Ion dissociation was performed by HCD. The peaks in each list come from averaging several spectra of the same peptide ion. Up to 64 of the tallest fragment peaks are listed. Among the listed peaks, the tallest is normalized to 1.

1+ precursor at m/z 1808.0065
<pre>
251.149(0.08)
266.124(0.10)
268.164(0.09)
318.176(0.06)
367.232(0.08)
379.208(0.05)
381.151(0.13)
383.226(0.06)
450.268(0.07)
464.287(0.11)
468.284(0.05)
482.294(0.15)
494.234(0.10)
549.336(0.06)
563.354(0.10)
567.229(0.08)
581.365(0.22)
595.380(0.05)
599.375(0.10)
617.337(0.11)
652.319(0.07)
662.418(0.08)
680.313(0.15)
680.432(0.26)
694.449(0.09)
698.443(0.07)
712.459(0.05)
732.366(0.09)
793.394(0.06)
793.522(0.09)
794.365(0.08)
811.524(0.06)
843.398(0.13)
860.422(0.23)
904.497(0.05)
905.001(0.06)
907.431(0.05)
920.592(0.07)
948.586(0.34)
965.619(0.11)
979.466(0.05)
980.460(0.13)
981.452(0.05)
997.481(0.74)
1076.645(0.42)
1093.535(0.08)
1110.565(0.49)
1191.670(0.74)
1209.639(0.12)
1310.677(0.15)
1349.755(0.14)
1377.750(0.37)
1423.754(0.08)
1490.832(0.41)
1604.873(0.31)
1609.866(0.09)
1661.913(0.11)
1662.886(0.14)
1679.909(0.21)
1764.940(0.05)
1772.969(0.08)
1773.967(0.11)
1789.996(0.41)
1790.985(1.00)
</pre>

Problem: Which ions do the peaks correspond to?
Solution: 318.176 -> y(3) +NGK, 617.337 -> y(5) +WL, 732.366 -> y(6) +D, 860.422 -> y(7) +Q, 997.481 -> y(8) +H, 1110.565 -> y(9) +L, 1209.639 -> y(10) +V, 1310.677 -> y(11) +T, 1423.754 -> y(12) +L, 1609.866 -> y(14) +SV, 599.375 -> b(6), 698.443 -> b(7) +V, 811.524 -> b(8) +L, 948.586 -> b(9) +H, 1076.645 -> b(10) +Q, 1191.670 -> b(11) +D, 1377.750 -> b(12) +W, 1490.832 -> b(13) +L, 1604.873 -> b(14) +N, 979.466 -> y(8)-H2O, 980.460 -> y(8)-NH3, 1093.535 -> y(9)-NH3, 793.522 -> b(8)-H2O, 920.592 -> a(9), 1349.755 -> a(12), 1789.996 -> p-H2O, 1790.985 -> p-NH3, 251.149 -> internal LH, 266.124 -> internal HQ, 379.208 -> internal LHQ, 381.151 -> internal HQD, 494.234 -> internal LHQD, 567.229 -> internal HQDW, 981.452 -> y(8)-NH3 isotope

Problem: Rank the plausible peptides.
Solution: VVSVLTVLHQDWLNGK (0.99)

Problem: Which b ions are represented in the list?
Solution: b6, b7, b8, b9, b10, b11, b12, b13 and b14.

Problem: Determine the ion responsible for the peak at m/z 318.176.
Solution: m/z 318.176: y(3), the last 3 residues (NGK), charge 1+.

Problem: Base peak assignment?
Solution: Peak at m/z 1790.985, assigned p-NH3: the whole peptide after loss of ammonia.